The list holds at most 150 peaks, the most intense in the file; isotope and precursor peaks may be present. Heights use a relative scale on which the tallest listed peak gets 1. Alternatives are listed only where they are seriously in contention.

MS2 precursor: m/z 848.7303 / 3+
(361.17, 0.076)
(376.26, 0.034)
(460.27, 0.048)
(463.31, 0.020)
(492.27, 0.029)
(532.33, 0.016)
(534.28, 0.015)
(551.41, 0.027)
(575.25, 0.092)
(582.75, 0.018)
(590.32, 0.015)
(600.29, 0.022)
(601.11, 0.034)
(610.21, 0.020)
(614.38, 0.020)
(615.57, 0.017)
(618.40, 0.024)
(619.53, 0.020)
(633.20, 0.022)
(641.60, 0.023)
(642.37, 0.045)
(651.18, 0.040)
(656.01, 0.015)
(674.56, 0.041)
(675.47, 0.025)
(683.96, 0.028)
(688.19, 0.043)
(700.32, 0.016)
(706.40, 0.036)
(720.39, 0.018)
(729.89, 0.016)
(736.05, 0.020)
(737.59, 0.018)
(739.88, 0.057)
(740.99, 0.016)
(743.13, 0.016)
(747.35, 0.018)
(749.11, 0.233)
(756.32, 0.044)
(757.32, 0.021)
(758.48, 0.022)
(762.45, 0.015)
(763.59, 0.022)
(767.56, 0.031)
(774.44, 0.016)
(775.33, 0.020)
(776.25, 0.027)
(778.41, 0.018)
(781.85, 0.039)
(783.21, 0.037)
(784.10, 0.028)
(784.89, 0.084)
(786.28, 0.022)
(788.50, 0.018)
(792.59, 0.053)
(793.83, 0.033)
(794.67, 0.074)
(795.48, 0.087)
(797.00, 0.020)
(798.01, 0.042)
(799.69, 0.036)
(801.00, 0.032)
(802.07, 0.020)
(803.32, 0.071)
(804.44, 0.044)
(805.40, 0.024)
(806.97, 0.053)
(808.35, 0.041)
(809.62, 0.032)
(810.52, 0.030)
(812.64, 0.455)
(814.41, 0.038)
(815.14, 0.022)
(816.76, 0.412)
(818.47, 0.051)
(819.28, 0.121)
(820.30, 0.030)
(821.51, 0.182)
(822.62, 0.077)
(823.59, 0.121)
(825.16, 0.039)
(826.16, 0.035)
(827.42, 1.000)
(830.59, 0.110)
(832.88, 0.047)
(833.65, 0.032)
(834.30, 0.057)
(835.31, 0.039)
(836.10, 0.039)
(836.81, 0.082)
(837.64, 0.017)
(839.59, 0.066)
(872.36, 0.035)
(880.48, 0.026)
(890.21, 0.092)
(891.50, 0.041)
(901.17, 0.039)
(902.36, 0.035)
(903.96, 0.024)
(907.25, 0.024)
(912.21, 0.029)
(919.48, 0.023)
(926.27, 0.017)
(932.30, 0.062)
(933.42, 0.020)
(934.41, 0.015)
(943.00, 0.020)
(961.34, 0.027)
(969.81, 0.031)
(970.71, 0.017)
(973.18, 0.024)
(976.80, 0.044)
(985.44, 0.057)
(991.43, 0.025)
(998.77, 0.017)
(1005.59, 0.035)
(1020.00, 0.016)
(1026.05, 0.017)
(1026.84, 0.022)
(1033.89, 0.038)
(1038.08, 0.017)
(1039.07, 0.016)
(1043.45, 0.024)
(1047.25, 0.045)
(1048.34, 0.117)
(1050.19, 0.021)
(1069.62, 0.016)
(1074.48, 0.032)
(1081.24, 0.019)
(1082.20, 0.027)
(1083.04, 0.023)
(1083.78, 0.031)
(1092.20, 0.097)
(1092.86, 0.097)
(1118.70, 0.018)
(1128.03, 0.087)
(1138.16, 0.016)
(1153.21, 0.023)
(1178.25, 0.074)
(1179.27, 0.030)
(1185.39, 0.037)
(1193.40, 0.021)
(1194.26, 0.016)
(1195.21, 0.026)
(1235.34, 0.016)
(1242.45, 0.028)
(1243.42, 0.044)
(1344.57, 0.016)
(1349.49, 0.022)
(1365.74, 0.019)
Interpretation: [+229.1629]-SQSSSLLDMGNM[+15.9949]SASDLDVADR
Match confidence: fairly high
Not ruled out: [+229.1629]-SQSSSLLDM[+15.9949]GNMSASDLDVADR (very low)
The peaks do not settle the modification site.
PTMs: a TMT 6/10/11-plex tag on the N-terminus and oxidation on M12; Molecular formula: C98[13C]4H171N28[15N]O42S2; Precursor mass error: +0.3 ppm; Explained intensity: 29%; Bond coverage: 10 of 21; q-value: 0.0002; Protein: Exocyst complex component 1 (EXOC1, Q9NV70); Position in protein: 487-508; Protein's organism: Homo sapiens; Neutral mass: 2543.169 Da
Peak assignments (first sequence): {"361.17": "y3 +ADR", "575.25": "y5 +DV", "803.32": "y7 +DL", "890.21": "y8 +S", "961.34": "y9 +A", "1048.34": "y10 +S", "819.28": "b6", "932.30": "b7 +L", "1349.49": "b11", "827.42": "b14^2 +M[+15.9949]SA", "1092.86": "b19^2", "1128.03": "b20^2 +A", "749.11": "y14^2 or b12^2", "804.44": "y7 13C", "820.30": "b6 13C", "933.42": "b7 13C"}

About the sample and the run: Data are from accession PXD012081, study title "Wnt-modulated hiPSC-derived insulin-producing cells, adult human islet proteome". Sample organism: Homo sapiens. The sample: run type: fraction series; material: hiPSC-derived pancreatic endocrine cells and adult pancreatic islets (mixed in TMT pool); extract: basic pH reversed-phase peptide fraction. The digest was prepared with trypsin. MS instrument: Orbitrap Fusion | fragmentation: CID. Fragment m/z values are accurate only to about 0.5.